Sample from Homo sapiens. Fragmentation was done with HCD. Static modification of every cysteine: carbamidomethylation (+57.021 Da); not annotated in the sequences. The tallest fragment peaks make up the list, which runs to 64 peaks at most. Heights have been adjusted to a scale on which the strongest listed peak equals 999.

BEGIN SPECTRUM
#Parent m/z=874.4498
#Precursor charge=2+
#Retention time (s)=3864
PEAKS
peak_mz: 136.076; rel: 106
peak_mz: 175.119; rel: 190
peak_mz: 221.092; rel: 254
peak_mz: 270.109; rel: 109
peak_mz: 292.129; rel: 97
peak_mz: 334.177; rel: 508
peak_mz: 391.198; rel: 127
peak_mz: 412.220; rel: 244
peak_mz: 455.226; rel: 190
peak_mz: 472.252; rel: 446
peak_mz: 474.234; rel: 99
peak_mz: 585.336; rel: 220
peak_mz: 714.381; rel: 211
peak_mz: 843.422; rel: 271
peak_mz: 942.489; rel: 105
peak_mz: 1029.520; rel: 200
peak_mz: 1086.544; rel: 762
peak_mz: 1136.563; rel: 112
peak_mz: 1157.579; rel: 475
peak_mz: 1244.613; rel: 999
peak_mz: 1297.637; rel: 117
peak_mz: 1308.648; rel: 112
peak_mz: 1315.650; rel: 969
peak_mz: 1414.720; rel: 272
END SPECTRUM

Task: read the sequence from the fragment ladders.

Charge 2+ and m/z 874.4498 put the neutral mass of the precursor at 1746.885 Da.

With water plus a proton (19.018) as the starting point, the y ladder from the C-terminus reads:
y1 175.119: +156.101 = R
y ion 472.252: +297.133 = unidentified residues
y ion 585.336: +113.084 = L/I
y ion 714.381: +129.045 = E
y ion 843.422: +129.041 = E
y ion 942.489: +99.067 = V
y ion 1029.520: +87.031 = S
y ion 1086.544: +57.024 = G
y ion 1157.579: +71.035 = A
y ion 1244.613: +87.034 = S
y ion 1315.650: +71.037 = A
y ion 1414.720: +99.070 = V
Mass difference, last y ion to MH+: 333.17 = unidentified residues

Starting from a proton (1.007), the b series reads from the N-terminus:
b2 221.092: +220.085 = a gap (could be G + Y, in either order)
b3 334.177: +113.085 = L/I

From these steps alone: [220.085 Da]LVASAGSVEEL[297.133 Da]R. Leu and Ile weigh the same, so both are written L.

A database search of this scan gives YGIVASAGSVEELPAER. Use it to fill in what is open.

220.085 Da is YG, whose residues add up to 220.085.
297.133 Da is PAE, whose residues add up to 297.132.
Whole peptide: calculated 1746.879 Da, measured 1746.885.

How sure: almost certain, 99%
Fragment annotation: 175.12 -> y1+, 472.25 -> y4+, 585.34 -> y5+, 714.38 -> y6+, 843.42 -> y7+, 942.49 -> y8+, 1029.52 -> y9+, 1086.54 -> y10+, 1157.58 -> y11+, 1244.61 -> y12+, 1315.65 -> y13+, 1414.72 -> y14+, 221.09 -> b2+, 334.18 -> b3+, 455.23 -> y4-NH3+, 1297.64 -> y13-H2O+, 136.08 -> imm. Y